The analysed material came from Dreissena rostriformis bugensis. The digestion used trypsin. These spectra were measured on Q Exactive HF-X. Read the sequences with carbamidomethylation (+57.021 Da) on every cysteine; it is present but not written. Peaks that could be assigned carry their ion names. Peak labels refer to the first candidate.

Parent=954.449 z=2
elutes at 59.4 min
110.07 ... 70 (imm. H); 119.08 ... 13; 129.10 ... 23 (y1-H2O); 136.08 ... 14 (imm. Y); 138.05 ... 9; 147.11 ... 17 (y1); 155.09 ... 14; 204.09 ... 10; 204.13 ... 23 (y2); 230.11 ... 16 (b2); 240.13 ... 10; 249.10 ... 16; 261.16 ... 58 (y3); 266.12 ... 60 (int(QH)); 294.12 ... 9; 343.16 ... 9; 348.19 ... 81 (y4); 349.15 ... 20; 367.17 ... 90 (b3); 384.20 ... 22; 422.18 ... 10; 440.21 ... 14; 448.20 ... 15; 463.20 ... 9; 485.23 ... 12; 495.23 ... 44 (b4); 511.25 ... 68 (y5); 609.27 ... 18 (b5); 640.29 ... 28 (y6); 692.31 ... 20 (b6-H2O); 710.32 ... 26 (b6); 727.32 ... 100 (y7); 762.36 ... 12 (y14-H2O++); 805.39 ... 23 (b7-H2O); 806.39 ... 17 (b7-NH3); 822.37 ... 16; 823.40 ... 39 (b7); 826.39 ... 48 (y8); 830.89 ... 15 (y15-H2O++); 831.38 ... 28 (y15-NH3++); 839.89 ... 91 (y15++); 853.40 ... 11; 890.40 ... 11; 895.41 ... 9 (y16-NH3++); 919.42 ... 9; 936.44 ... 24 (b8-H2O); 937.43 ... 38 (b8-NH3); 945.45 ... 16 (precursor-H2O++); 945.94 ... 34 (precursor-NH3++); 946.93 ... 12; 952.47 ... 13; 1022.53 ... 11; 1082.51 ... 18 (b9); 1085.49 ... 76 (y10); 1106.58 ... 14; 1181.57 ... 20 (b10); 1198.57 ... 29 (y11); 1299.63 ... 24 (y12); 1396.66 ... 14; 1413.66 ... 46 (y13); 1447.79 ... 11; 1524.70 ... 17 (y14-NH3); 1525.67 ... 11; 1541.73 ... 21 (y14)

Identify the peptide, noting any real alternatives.
TQHQNTIMQVSEYSGGK (prob. 0.99)

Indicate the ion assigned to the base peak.
At m/z 727.32: y7, corresponding to the last 7 residues (SEYSGGK), charge 1+.

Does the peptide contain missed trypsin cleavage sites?
No, none.